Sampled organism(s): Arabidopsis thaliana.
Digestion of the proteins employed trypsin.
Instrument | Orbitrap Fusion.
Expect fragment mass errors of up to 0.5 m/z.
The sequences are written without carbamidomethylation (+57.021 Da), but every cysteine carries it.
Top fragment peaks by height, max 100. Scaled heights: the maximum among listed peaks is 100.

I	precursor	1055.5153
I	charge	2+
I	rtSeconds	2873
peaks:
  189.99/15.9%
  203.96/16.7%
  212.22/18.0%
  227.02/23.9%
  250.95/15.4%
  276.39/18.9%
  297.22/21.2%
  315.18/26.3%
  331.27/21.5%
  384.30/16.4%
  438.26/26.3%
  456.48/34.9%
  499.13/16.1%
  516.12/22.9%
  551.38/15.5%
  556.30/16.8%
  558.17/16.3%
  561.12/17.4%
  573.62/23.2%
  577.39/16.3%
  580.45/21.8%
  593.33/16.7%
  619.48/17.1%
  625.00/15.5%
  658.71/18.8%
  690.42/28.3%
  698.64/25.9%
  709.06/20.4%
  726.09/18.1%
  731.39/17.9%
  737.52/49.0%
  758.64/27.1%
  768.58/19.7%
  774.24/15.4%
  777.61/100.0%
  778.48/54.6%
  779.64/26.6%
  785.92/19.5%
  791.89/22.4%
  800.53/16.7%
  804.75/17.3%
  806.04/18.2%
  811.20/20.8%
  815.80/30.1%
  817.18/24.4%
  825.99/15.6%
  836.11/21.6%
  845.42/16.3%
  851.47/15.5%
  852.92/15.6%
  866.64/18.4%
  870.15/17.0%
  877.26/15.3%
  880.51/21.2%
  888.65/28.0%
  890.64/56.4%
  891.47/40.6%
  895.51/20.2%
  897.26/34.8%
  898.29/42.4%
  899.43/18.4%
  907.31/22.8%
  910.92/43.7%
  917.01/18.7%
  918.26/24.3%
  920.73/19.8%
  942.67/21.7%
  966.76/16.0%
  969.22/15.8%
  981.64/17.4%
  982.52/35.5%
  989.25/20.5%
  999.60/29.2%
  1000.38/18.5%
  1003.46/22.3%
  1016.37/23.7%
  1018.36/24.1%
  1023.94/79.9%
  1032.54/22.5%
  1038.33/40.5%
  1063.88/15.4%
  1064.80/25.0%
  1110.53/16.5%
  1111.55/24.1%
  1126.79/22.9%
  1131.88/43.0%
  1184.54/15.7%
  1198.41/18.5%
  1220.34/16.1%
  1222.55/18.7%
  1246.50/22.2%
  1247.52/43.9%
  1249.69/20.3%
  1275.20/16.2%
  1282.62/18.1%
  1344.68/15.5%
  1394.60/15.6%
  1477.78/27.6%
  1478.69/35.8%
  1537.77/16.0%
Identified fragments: 331.27 y3 | 438.26 b5-H2O | 456.48 b5 | 551.38 b6-H2O | 737.52 y6 | 845.42 b8-H2O | 890.64 b15^2 | 942.67 y16^2 | 981.64 y8 | 982.52 b17^2 or b9-H2O | 1110.53 y9 | 1247.52 y10 | 1394.60 y11
Call: LIAGTIFM[Oxidation]HEEDYNEALK (0.99)
Chemical formula: C94H144N22O31S | Monoisotopic mass: 2109.0089 Da | Precursor error: +3.4 ppm | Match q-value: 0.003 | Source protein: Coatomer subunit epsilon-1 (At1g30630, Q9SA78) | Organism: Arabidopsis thaliana | Stretches of unproven order: A3-T5, I6-F7, E11-D12, Y13-E15, A16-K18